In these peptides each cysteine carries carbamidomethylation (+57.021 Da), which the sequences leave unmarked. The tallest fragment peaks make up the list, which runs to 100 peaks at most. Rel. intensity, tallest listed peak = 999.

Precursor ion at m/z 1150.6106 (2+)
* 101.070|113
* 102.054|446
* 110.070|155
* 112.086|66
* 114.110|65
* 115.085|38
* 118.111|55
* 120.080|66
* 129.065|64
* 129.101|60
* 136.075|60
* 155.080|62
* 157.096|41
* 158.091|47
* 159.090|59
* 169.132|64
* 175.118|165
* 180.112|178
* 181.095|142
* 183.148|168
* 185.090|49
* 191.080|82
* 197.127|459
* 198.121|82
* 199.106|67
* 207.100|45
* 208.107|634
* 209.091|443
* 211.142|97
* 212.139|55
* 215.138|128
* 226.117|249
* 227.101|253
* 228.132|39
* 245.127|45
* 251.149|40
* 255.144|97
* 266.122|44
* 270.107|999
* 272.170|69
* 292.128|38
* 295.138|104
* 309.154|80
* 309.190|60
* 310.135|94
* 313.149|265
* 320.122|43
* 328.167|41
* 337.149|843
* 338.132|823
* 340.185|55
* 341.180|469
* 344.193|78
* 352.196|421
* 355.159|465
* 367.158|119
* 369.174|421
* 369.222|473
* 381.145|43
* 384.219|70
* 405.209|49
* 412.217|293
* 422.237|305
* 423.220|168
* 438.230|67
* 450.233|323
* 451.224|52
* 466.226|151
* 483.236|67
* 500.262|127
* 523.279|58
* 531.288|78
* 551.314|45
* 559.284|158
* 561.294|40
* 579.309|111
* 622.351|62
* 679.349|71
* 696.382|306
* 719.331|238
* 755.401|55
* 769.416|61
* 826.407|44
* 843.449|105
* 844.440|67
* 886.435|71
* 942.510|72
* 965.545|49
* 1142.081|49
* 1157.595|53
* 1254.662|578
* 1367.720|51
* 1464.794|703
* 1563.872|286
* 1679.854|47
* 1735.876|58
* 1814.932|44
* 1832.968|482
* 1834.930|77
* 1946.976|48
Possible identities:
#1 QPEIPGDVPIPSQVFPVMPPR, very high
Intensity explained: 77%
Bonds covered: 14 of 20
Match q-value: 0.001
Measured neutral mass: 2299.207 Da
Order not shown by the fragments: Q1-P2, P5-D7, P9-I10, S12-Q13, P16-V17
Fragment annotation:
270.107	int(PGD)
337.149	b3-H2O
338.132	b3-NH3
1464.794	y13
208.107	b2-H2O
1254.662	y11
1832.968	y17
369.222	y3
355.159	b3
197.127	int(VP)
102.054	immonium E
209.091	b2-NH3
369.174	int(PGDV)
352.196	y3-NH3
450.233	b4-H2O
696.382	y6
412.217	int(PSQV)
1563.872	y14
313.149	int(PSQ)
227.101	int(PE)
226.117	b2
719.331	b7-H2O
183.148	int(IP-CO)
175.118	y1
559.284	int(PSQVF)
466.226	int(PGDVP)
500.262	y4
101.070	a1
579.309	y10²⁺
843.449	y7
295.138	int(PSQ-H2O)
255.144	y2-NH3
211.142	int(IP)
198.121	a2
344.193	int(VFP)
942.510	y8
679.349	y6-NH3
272.170	y2
483.236	y4-NH3
199.106	int(PE-CO)
120.080	immonium F
112.086	immonium R-NH3
169.132	int(VP-CO)
622.351	int(PIPSQV)
155.080	int(PG)
340.185	int(PEI)
1157.595	y10
1142.081	parent-NH3²⁺
185.090	int(PS)
158.091	y1-NH3
245.127	int(FP)
157.096	int(PS-CO)
328.167	int(PVM)
228.132	int(QV)

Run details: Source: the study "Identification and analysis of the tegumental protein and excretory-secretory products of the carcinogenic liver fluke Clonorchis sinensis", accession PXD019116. The study's record names Rattus norvegicus and Clonorchis sinensis. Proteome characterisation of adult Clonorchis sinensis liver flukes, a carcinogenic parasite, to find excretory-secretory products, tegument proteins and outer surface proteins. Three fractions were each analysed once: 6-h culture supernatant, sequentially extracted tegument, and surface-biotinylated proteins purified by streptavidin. Peptides were generated by digestion with trypsin. Spectrometer: LTQ Orbitrap Elite.